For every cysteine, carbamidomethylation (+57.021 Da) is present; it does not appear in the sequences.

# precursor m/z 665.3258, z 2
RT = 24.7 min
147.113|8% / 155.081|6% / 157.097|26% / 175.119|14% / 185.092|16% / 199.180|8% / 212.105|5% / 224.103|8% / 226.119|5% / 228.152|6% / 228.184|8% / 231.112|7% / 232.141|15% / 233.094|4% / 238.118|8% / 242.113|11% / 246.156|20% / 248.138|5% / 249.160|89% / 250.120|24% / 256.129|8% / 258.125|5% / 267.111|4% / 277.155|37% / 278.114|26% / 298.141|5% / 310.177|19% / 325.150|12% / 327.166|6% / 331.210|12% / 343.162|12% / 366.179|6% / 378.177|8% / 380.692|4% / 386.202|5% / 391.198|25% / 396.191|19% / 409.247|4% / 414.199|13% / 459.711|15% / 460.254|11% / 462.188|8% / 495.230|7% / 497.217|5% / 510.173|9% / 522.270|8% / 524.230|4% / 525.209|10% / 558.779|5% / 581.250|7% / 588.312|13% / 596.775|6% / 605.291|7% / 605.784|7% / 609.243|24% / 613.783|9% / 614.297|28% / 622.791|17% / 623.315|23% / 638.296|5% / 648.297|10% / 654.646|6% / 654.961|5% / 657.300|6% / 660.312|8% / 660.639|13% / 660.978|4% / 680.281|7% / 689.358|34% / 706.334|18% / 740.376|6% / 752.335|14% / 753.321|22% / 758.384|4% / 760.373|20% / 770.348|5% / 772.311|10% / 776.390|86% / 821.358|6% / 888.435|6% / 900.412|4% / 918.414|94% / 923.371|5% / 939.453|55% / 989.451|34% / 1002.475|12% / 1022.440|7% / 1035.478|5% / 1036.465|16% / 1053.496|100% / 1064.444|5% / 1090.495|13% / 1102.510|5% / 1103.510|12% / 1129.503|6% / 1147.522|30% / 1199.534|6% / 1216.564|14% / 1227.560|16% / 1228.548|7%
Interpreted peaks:
- y(1)+, 175.119
- y(2)+, 232.141
- y(3)+, 331.210
- y(4)+, 460.254
- y(5)+, 588.312
- y(6)+, 689.358
- y(7)+, 776.390
- y(8)+, 939.453
- y(9)+, 1053.496
- y(10)+, 1216.564
- b(2)+, 277.155
- b(3)+, 391.198
- y(7)-H2O+, 758.384
- y(9)-H2O+, 1035.478
- y(9)-NH3+, 1036.465
- y(10)-NH3+, 1199.534
- a(2)+, 249.160
- int(QEVG), 414.199
Best candidate: LYNYSTQEVGR [firm, 99%]
PTMs: none
Molecular formula: C58H88N16O20
Calculated mass: 1328.6361 Da
Precursor mass error: +0.7 ppm
Share of listed intensity explained: 37%
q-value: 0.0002
Neutral mass: 1328.637 Da
Residues whose order the peaks leave open: none
Probable co-eluting peptide: QFEHLDPQNQHTFEAR, 3+, precursor 666.31. Ions: y(2)+ 246.156, y(4)+ 522.270, y(5)+ 623.315, y(6)+ 760.373, b(6)+ 770.348, y(7)+ 888.435, y(8)+ 1002.475

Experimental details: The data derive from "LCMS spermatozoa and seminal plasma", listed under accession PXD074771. Organism of origin: Equus caballus. Ejaculates separated into seminal plasma and sperm pellet; proteins digested and analysed by Vanquish nanoLC with Orbitrap Exploris 240 in DDA mode; Sequest HT search against horse UniProt proteome, 1% FDR. Sample conditions: material: seminal plasma. Peptides were produced with trypsin as the protease. Peptides were fragmented with HCD.